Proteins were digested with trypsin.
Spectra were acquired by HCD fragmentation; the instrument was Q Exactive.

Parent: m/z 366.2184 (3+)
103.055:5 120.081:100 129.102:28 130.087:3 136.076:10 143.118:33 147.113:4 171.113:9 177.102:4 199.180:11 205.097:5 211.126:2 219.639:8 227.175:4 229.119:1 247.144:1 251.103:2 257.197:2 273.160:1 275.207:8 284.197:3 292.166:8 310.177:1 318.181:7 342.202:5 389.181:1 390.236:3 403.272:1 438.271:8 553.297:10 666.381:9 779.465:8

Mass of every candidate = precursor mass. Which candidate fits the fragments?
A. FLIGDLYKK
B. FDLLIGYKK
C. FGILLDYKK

Candidate C.

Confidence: 0.99
Fragment matches: {"Imm-F": 120.081, "GI-CO internal": 143.118, "y1-H2O": 129.102, "IL-CO internal": 199.180, "Imm-Y": 136.076, "y4": 553.297, "GI internal": 171.113, "y5": 666.381, "y6": 779.465, "y3": 438.271, "YK internal": 292.166, "y3++": 219.639, "y2": 275.207, "b3": 318.181, "LLD internal": 342.202, "b2": 205.097, "IL internal": 227.175, "y1": 147.113, "a2": 177.102, "GIL internal": 284.197, "y1-NH3": 130.087, "y6++": 390.236, "y3-NH3++": 211.126, "y2-H2O": 257.197, "LD internal": 229.119}